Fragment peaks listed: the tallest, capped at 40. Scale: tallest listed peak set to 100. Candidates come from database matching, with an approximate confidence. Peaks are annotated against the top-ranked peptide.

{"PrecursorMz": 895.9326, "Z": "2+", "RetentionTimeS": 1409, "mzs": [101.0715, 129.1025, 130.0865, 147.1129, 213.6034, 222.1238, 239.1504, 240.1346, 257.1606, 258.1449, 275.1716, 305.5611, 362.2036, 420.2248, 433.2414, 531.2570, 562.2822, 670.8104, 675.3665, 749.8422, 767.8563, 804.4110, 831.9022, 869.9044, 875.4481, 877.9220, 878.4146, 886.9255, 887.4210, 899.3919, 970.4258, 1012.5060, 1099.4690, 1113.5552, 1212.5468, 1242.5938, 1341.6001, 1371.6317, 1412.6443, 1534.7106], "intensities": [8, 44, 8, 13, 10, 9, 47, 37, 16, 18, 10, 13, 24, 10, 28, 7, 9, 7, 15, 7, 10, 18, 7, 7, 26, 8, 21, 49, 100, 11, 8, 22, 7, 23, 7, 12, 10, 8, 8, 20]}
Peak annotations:
y1 +K	147.1129
y2 +Q	275.1716
y3 +S	362.2036
y4 +A	433.2414
y5 +E	562.2822
y6 +L	675.3665
y7 +E	804.4110
y8 +A	875.4481
y9 +H	1012.5060
y10 +T	1113.5552
y11 +E	1242.5938
y12 +E	1371.6317
y13 +Y	1534.7106
y13²⁺	767.8563
y14²⁺ +K	831.9022
b2 +QK	257.1606
b3 +Y	420.2248
y1-H2O	129.1025
y1-NH3	130.0865
y2-NH3	258.1449
b2-H2O	239.1504
b2-NH3	240.1346
b4-H2O	531.2570
b7-NH3	899.3919
b8-NH3	970.4258
b9-NH3	1099.4690
b10-NH3	1212.5468
b11-NH3	1341.6001
b11-H2O²⁺	670.8104
b12-NH3	1412.6443
b13-H2O²⁺	749.8422
a1	101.0715
parent-H2O²⁺	886.9255
parent-NH3²⁺	887.4210
Match: QKYEETHAELEASQK
How sure: 99%
Modified residues: none
Share of listed intensity explained: 91%
Cleavages seen: 14 of 14
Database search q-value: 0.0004
Precursor neutral mass: 1789.851 Da

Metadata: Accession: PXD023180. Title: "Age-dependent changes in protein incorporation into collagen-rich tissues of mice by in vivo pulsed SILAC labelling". Biological source: Mus musculus. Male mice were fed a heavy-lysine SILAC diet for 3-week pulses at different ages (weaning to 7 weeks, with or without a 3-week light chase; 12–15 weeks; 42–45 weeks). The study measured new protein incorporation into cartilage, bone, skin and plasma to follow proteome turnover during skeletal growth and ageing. The proteins underwent trypsin digestion. The peptide ions were fragmented by HCD.